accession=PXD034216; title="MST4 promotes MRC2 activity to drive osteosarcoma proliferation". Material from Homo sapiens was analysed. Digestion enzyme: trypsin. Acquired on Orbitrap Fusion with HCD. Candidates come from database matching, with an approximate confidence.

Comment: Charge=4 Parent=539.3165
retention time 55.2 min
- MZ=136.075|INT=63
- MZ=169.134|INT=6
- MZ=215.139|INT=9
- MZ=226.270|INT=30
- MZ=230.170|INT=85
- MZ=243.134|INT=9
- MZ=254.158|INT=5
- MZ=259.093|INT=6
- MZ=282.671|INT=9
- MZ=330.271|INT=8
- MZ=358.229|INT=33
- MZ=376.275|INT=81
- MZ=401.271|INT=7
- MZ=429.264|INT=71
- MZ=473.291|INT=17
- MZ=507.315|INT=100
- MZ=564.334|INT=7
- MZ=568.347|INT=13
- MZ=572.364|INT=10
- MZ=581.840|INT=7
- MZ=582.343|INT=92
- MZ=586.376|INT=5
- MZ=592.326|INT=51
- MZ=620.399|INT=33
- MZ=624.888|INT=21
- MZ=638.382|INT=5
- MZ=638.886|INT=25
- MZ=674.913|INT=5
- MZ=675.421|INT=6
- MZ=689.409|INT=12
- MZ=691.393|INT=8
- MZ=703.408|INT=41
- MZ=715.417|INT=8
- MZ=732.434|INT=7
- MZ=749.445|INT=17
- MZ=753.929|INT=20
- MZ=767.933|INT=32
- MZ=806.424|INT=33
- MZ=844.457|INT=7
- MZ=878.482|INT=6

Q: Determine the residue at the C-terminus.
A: Lysine (K)

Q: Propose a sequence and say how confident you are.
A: [TMT6plex]-QAYVDK[TMT6plex]LEELMK[TMT6plex]
Estimated probability: 99%

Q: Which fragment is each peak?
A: [(136.08, "imm(Y)"), (215.14, "LE-CO internal"), (230.17, "intact tag"), (243.13, "LE internal"), (254.16, "y2++"), (259.09, "EE internal"), (358.23, "b1+"), (376.28, "y1+"), (401.27, "a2+"), (429.26, "b2+"), (473.29, "DK[TMT6plex] internal"), (507.32, "y2+"), (564.33, "a3+"), (572.36, "VDK[TMT6plex] internal"), (582.34, "b6++"), (586.38, "DK[TMT6plex]L internal"), (592.33, "b3+"), (620.40, "y3+"), (638.89, "b7++"), (674.91, "y7++"), (675.42, "y7++ isotope"), (691.39, "b4+"), (703.41, "b8++"), (715.42, "DK[TMT6plex]LE internal"), (732.43, "y8++"), (749.45, "y4+"), (767.93, "b9++"), (806.42, "b5+"), (878.48, "y5+")]

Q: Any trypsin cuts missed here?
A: 1 missed: after K6.

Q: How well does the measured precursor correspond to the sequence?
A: Calculation gives m/z 539.3166, hence an error of -0.3 ppm.

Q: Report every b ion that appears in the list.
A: b1, b2, b3, b4, b5, b6, b7, b8 and b9.